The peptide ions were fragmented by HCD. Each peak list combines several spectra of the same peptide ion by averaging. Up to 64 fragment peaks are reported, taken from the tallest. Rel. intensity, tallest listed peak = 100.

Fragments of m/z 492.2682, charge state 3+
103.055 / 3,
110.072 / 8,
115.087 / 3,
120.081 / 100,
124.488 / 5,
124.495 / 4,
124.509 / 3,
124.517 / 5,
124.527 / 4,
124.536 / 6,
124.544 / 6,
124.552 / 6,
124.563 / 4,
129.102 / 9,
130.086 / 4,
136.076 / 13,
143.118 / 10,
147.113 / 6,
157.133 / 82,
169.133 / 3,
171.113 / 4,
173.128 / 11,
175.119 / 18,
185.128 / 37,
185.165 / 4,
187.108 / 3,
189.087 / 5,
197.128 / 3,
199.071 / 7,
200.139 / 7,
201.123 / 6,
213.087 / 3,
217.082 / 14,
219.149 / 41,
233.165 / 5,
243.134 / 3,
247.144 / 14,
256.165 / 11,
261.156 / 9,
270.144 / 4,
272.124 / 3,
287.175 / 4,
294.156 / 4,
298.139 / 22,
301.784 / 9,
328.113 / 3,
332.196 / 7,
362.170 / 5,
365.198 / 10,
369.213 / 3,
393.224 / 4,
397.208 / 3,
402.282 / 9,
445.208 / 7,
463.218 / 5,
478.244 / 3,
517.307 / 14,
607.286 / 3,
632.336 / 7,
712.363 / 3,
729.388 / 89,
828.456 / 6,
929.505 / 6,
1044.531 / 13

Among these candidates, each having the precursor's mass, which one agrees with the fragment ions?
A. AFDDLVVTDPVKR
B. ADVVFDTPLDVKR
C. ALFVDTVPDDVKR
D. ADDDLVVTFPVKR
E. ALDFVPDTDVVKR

Result: C, ALFVDTVPDDVKR. Matched b and y fragment ions: 2 for A, 3 for B, 11 for C, 2 for D and 4 for E.

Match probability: 99%
Fragment matches:
| m/z | ion |
|---|---|
| 120.081 | immonium F |
| 157.133 | a2 |
| 169.133 | int VP-CO |
| 173.128 | int TV-CO |
| 175.119 | y1 |
| 185.128 | b2 |
| 189.087 | int DT-CO |
| 197.128 | int VP |
| 199.071 | int DT-H2O |
| 201.123 | int TV |
| 213.087 | int PD |
| 217.082 | int DT |
| 219.149 | int FV-CO |
| 233.165 | int LF-CO |
| 247.144 | int FV |
| 261.156 | int LF |
| 328.113 | int PDD |
| 332.196 | b3 |
| 362.170 | int FVD |
| 365.198 | y6^2 |
| 402.282 | y3 |
| 463.218 | int FVDT |
| 517.307 | y4 |
| 632.336 | y5 |
| 712.363 | y6-NH3 |
| 729.388 | y6 |
| 828.456 | y7 |
| 929.505 | y8 |
| 1044.531 | y9 |